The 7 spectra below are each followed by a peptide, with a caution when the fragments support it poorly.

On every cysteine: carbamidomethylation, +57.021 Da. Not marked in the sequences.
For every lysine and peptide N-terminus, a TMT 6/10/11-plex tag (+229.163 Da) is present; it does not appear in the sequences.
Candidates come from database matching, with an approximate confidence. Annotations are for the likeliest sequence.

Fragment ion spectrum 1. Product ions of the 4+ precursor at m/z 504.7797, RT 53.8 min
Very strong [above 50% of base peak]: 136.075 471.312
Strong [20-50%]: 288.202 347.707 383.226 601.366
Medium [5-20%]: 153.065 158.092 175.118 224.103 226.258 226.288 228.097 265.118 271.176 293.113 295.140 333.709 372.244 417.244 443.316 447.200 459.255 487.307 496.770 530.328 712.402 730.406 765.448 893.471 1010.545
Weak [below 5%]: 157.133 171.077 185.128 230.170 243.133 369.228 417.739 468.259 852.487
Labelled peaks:
ion	m/z
Imm-Y	136.075
internal-AL-CO	157.133
y1-NH3	158.092
y1	175.118
internal-AL	185.128
internal-PS[-18.0106]G	224.103
intact tag	230.170
internal-LE	243.133
internal-YE-CO	265.118
y2-NH3	271.176
y2	288.202
internal-YE	293.113
internal-PS[-18.0106]GA	295.140
b2	372.244
y3	417.244
a3	443.316
b3	471.312
y4	530.328
y5	601.366
y6-H2O	712.402
y6	730.406
b7	765.448
y7	893.471
b10	1010.545
Proposed sequence: AAVPS[-18.0106]GASTGIYEALELR
Est. probability: 85%
Alternatives: something else, probability 15%

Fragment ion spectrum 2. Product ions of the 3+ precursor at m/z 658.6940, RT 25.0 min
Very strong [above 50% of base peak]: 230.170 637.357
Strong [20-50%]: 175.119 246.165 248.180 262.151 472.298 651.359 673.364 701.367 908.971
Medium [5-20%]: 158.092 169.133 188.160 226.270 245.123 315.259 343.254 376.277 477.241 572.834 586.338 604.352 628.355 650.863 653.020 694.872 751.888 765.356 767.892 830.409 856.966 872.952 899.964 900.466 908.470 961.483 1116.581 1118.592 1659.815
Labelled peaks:
ion	m/z
y1-NH3	158.092
y1	175.119
intact tag	230.170
y2-NH3	245.123
y2	262.151
a1	315.259
b1	343.254
b2	472.298
y4	477.241
y8++	572.834
b3	586.338
y9-H2O++	628.355
y9++	637.357
b7++	651.359
p-NH3+++	653.020
y6	673.364
y10++	694.872
b4	701.367
y11++	751.888
b5	830.409
b11++	856.966
Proposed sequence: LENN[+0.9840]ENKPVTNSR
Est. probability: 99%
Alternatives: none

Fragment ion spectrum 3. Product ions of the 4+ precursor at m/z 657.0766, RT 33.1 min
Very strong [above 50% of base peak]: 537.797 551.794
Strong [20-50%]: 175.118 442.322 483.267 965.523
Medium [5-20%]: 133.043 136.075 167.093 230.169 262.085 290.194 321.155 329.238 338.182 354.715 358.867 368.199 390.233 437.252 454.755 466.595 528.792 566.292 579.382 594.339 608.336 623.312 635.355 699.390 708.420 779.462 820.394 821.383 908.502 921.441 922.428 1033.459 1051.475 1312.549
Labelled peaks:
ion	m/z
Imm-C(cam)	133.043
Imm-Y	136.075
y1	175.118
intact tag	230.169
internal-TC	262.085
b3++	290.194
y2-NH3	321.155
b1	329.238
y2	338.182
b4++	354.715
b8+++	368.199
b5++	390.233
y3	437.252
b2	442.322
b6++	454.755
b7++	483.267
b8++	551.794
y4	566.292
b3	579.382
b9++	608.336
y5	623.312
b11-H2O++	699.390
b4	708.420
b5	779.462
y7	820.394
b6	908.502
y8	921.441
b7	965.523
y9-NH3	1033.459
Proposed sequence: VLHEAEGHIVTCETNT[-18.0106]GEVYR
Est. probability: 60%
Alternatives: VLHEAEGHIVT[-18.0106]CETNTGEVYR, probability 20%; VLHEAEGHIVTCET[-18.0106]NTGEVYR, probability 10%; something else, probability 10%

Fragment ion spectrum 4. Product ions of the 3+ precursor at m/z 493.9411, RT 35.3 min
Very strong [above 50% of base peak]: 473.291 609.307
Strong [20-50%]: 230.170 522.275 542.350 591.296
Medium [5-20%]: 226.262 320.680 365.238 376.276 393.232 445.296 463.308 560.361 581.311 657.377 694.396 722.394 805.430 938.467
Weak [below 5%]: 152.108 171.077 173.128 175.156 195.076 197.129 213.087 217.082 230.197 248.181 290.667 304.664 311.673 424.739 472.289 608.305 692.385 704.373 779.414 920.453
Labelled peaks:
ion	m/z
internal-DP	213.087
internal-ES	217.082
intact tag	230.170
y4-NH3++	320.680
a1	365.238
y1	376.276
b1	393.232
y2	445.296
b2	522.275
y3	542.350
a3	581.311
b3-H2O	591.296
b3	609.307
y4	657.377
a4	694.396
b4-H2O	704.373
b4	722.394
b5-H2O	805.430
b6-H2O	920.453
b6	938.467
Proposed sequence: YESLTDPS[-18.0106]K
Est. probability: 60%
Alternatives: YESLTD[-18.0106]PSK, probability 15%; YESLT[-18.0106]DPSK, probability 10%; something else, probability 15%

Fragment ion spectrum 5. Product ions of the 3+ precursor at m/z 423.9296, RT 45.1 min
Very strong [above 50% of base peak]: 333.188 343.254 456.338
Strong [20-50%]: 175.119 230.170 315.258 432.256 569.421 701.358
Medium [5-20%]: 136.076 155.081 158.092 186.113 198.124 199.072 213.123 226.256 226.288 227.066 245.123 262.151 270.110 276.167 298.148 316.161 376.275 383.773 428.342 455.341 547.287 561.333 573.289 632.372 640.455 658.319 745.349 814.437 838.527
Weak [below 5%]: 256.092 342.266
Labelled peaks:
ion	m/z
internal-AT[-18.0106]	155.081
y1-NH3	158.092
y1	175.119
internal-T[-18.0106]D	199.072
intact tag	230.170
y2-NH3	245.123
y2	262.151
internal-AT[-18.0106]D	270.110
a1	315.258
y3-NH3	316.161
y3	333.188
b1	343.254
a2	428.342
y4	432.256
b2	456.338
y5	547.287
b3	569.421
b4	640.455
y7	701.358
y8	814.437
b6	838.527
Proposed sequence: ILIAT[-18.0106]DVASR
Est. probability: 85%
Alternatives: ILIATD[-18.0106]VASR, probability 5%

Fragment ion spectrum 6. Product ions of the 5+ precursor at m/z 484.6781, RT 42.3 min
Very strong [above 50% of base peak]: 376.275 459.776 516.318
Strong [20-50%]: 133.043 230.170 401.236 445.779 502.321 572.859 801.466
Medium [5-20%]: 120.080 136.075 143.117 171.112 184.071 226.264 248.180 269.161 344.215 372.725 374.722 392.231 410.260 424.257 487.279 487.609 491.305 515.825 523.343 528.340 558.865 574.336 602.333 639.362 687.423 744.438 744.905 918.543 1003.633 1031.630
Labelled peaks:
ion	m/z
Imm-C(cam)	133.043
internal-VA-CO	143.117
internal-VA	171.112
intact tag	230.170
y4++	344.215
y5++	372.725
b4++	374.722
y1	376.275
y6-H2O++	392.231
y6++	401.236
b5++	424.257
b6++	459.776
y2	491.305
b7++	516.318
b8++	572.859
y3	574.336
y4	687.423
y5	744.438
b12-NH3++	744.905
y6	801.466
b6	918.543
a7	1003.633
b7	1031.630
Proposed sequence: HRPQVAIICGSGLGGLT[-18.0106]DK
Est. probability: 85%
Alternatives: something else, probability 15%

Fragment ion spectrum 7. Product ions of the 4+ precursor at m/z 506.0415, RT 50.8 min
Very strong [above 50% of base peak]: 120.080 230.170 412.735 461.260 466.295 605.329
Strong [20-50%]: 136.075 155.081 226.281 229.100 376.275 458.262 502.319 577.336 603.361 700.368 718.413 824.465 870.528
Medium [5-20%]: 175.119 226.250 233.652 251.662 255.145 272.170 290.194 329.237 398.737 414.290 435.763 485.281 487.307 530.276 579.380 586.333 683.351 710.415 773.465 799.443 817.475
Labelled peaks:
ion	m/z
internal-PG	155.081
internal-PM	229.100
intact tag	230.170
b2++	233.652
y3++	251.662
b3++	290.194
b1	329.237
y1	376.275
b5++	412.735
y7++	435.763
b6++	461.260
b2	466.295
y3	502.319
b3	579.380
y4-NH3	586.333
y4	603.361
b4	710.415
y6	773.465
b5	824.465
y7	870.528
Proposed sequence: VHLMNPMVPGLTGS[-18.0106]K
Est. probability: 85%
Alternatives: something else, probability 15%

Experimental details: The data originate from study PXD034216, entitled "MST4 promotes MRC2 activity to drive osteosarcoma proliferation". Sample organism: Homo sapiens. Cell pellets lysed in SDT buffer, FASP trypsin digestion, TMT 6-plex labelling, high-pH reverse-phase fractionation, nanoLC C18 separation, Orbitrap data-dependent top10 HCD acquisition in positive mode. Sample conditions: strain: SaOS-2; material: osteosarcoma cells; tmt mix: MST4 overexpression and empty vector control, three replicates each. The proteins were cleaved with trypsin. Precursors were fragmented using HCD; instrument: Orbitrap Fusion.